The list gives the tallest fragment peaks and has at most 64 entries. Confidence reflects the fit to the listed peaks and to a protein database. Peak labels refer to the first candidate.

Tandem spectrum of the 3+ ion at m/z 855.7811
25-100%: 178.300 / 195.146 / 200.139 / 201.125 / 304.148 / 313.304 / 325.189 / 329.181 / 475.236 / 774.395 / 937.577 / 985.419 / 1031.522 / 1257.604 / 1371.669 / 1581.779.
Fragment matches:
475.236 → y3
774.395 → y5
1031.522 → y7
1257.604 → y9
1371.669 → y10
1581.779 → y12
201.125 → b2
329.181 → b3
Call: SLQVLGTVGEPINPEAWLWYHR 0.90
Modifications: none
Formula: C120H177N31O32
Monoisotopic mass: 2564.3176 Da
Precursor error: +1.5 ppm
Explained intensity: 56%
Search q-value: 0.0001
Protein: Acetyl-coenzyme A synthetase, cytoplasmic (ACSS2, Q9NR19)
Termini: one end was not made by the enzyme
Order not fixed by the main ion series: S1-L2, V4-E10, P11-I12, P14-E15, A16-W17, L18-W19, Y20-R22

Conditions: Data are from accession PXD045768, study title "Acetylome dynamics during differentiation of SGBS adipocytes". The sample was taken from Homo sapiens. Conditions of this sample: strain: SGBS; material: differentiating adipocytes (cells); treatment: adipogenic differentiation; extract: acetyl-lysine immunoaffinity enriched peptides. Digestion enzyme: trypsin. Instrument = Q Exactive HF.